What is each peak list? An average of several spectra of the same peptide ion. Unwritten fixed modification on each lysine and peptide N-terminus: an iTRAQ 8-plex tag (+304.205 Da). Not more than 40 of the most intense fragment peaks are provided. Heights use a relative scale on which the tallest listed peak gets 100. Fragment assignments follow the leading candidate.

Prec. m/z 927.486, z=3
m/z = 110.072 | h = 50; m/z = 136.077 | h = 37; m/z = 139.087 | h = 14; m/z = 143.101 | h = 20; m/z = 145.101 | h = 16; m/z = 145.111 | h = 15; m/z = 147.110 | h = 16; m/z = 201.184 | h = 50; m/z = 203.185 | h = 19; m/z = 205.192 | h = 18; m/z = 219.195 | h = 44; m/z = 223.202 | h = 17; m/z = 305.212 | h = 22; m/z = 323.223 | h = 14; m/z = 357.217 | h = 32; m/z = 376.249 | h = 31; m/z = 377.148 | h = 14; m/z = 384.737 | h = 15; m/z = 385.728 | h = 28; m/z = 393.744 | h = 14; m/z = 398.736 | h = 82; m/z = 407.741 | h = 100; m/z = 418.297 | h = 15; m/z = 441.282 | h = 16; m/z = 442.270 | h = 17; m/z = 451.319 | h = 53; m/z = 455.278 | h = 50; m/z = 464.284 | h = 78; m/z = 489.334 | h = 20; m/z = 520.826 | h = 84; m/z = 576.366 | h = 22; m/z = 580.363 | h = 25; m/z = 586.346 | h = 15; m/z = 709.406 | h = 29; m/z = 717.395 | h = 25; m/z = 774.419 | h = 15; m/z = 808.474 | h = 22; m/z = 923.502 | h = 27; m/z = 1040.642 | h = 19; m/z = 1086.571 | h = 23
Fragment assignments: 451.319 (y1 +K); 580.363 (y2 +E); 709.406 (y3 +E); 808.474 (y4 +V); 923.502 (y5 +D); 1086.571 (y6 +Y); 376.249 (b1 +A); 489.334 (b2 +L); 576.366 (b3 +S); 357.217 (b4++ +H); 407.741 (b5++ +T); 464.284 (b6++ +L); 1040.642 (b7 +L); 520.826 (b7++); 586.346 (b8++ +M); 717.395 (b10++ +FD); 774.419 (b11++ +N); 398.736 (b5-H2O++); 455.278 (b6-H2O++); 377.148 (internal FDN); 110.072 (immonium H); 136.077 (immonium Y); 305.212 (intact tag)
Interpretation: ALSHTLLMFDNFYDVEEK (0.99)
PTMs: only the fixed ones
Chemical formula: C113[13C]14H194N28[15N]2O37S
Theoretical neutral mass: 2779.4352 Da
Backbone bonds with an ion: 16 of 17
Protein's organism: Escherichia coli

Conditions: Organism: Escherichia coli. How were the ions fragmented? By HCD.